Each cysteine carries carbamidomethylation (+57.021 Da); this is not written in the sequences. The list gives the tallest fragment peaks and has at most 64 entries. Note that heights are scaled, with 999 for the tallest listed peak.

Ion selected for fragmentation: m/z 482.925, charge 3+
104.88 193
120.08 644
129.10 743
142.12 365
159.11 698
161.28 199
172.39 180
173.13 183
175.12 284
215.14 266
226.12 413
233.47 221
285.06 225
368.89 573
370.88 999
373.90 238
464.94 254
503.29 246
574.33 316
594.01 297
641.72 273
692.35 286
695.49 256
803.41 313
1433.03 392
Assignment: LTSVDKNDAQSIR [90%]
PTMs: none | Chemical formula: C59H103N19O23 | Matched intensity: 16% | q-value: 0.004 | Protein match: Signal peptidase I (HMPREF9195_00107, A0AA87NSA9) | Location: 532-544 | Observed mass: 1445.753 Da | Order not fixed by the main ion series: L1-T2, S3-K6, N7-D8, Q10-I12
Fragment annotation: y1 (175.12), b2 (215.14), y4 (503.29), y5 (574.33), y7 (803.41)

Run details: The sample: material: cell pellet. Digest: trypsin. Instrument for these spectra: Q Exactive.